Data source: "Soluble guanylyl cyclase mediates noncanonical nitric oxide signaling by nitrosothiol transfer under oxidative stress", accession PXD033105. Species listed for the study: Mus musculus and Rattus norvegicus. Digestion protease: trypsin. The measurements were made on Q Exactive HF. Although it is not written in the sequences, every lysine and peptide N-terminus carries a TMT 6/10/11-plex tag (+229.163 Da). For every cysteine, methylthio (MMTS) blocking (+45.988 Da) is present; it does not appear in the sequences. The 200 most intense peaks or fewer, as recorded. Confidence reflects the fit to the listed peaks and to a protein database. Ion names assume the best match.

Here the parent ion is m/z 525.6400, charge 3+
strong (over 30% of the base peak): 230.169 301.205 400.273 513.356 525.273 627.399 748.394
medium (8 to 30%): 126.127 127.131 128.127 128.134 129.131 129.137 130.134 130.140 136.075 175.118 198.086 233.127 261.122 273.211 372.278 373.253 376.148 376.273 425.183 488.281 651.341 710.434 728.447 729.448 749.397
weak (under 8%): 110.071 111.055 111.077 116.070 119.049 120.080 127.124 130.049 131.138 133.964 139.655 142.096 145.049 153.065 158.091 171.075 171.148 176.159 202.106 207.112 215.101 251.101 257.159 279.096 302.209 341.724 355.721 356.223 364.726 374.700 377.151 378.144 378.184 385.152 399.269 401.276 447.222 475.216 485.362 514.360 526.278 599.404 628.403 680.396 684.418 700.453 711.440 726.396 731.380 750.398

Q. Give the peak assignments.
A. 175.118 [y1+ +R], 373.253 [y3+ +VV], 488.281 [y4+ +D], 651.341 [y5+ +Y], 748.394 [y6+ +P], 374.700 [y6++], 301.205 [b1+ +A], 400.273 [b2+ +V], 513.356 [b3+ +I], 627.399 [b4+ +N], 728.447 [b5+ +T], 158.091 [y1-NH3+], 257.159 [y2-NH3+], 710.434 [b5-H2O+], 273.211 [a1+], 372.278 [a2+], 485.362 [a3+], 599.404 [a4+], 700.453 [a5+], 215.101 [internal DV], 233.127 [internal PY-CO], 251.101 [internal YD-CO], 261.122 [internal PY], 279.096 [internal YD], 376.148 [internal PYD], 475.216 [internal VPYD], 136.075 [immonium Y], 230.169 [tag ion], 126.127 [reporter], 127.124 [reporter], 127.131 [reporter], 128.127 [reporter], 128.134 [reporter], 129.131 [reporter], 129.137 [reporter], 130.134 [reporter], 130.140 [reporter], 131.138 [reporter], 302.209 [b1+ isotope], 377.151 [internal PYD isotope], 401.276 [b2+ isotope], 514.360 [b3+ isotope], 628.403 [b4+ isotope], 711.440 [b5-H2O+ isotope], 729.448 [b5+ isotope], 749.397 [y6+ isotope], 750.398 [y6+ 2nd isotope]

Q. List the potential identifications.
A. {"AVINTVPYDVVR": "very strong, 99%"}

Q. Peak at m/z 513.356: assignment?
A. mz=513.356; ion=b3+; description=the first 3 residues (AVI), charge 1+

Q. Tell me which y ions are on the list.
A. y1, y3, y4, y5 and y6.

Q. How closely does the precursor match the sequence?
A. Since the calculated m/z is 525.6416, the error works out to -3.1 ppm.

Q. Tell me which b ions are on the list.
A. b1, b2, b3, b4 and b5.